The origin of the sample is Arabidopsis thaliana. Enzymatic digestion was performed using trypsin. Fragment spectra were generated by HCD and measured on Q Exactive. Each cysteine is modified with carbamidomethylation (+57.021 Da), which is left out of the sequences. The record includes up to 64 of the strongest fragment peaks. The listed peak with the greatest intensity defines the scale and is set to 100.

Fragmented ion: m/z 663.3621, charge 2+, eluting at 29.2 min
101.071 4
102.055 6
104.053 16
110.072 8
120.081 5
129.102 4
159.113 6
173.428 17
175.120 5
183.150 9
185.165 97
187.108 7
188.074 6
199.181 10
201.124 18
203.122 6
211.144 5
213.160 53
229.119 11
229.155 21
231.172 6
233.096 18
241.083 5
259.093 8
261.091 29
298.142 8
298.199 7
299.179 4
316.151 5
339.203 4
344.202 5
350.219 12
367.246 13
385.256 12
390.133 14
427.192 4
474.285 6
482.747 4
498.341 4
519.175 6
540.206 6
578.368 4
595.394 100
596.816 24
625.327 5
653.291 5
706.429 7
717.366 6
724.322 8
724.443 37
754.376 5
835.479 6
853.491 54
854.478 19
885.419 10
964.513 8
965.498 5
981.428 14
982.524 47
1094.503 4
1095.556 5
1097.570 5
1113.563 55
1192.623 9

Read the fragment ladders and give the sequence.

The precursor sits at m/z 663.3621 with charge 2+, so the neutral mass is 1324.710 Da.

y series, reading in from the C-terminus, initial value water plus a proton (19.018):
y2 229.155: +210.137 = possibly L/I + P (order not shown)
y3 385.256: +156.101 = R
y4 498.341: +113.085 = L/I
y5 595.394: +97.053 = P
y6 724.443: +129.049 = E
y8 982.524: +258.081 = a gap consistent with E + E
y9 1113.563: +131.039 = M
Remainder from the last y ion to MH+: 212.15 = possibly L/I + V (order not shown)

b ions, from the N-terminus, starting at a proton (1.007):
b2 213.160: +212.153 = possibly L/I + V (order not shown)
b3 344.202: +131.042 = M
b(n) 1097.570: +753.368 = a gap that this step does not resolve
Final b -> MH+ less water: 210.14 = possibly L/I + P (order not shown)

Sequence with mass gaps: {212.153}M{258.081}EPLR{210.137}. L is written for L/I.

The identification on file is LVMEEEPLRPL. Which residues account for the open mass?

Gap 212.153 -> LV (212.152)
Gap 258.081 -> EE (258.085)
Gap 210.137 -> PL (210.137)
Peptide mass: 1324.706 Da (calculated).

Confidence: 99%
Annotation:
102.055,Imm-E
104.053,Imm-M
185.165,a2
211.144,y2-H2O
213.160,b2
229.155,y2
233.096,int ME-CO
241.083,int EE-H2O
259.093,int EE
261.091,int ME
298.199,y5^2
344.202,b3
367.246,y3-H2O
385.256,y3
390.133,int MEE
498.341,y4
519.175,int MEEE
578.368,y5-NH3
595.394,y5
706.429,y6-H2O
724.443,y6
964.513,y8-H2O
965.498,y8-NH3
982.524,y8
1095.556,y9-H2O
1097.570,b9
1113.563,y9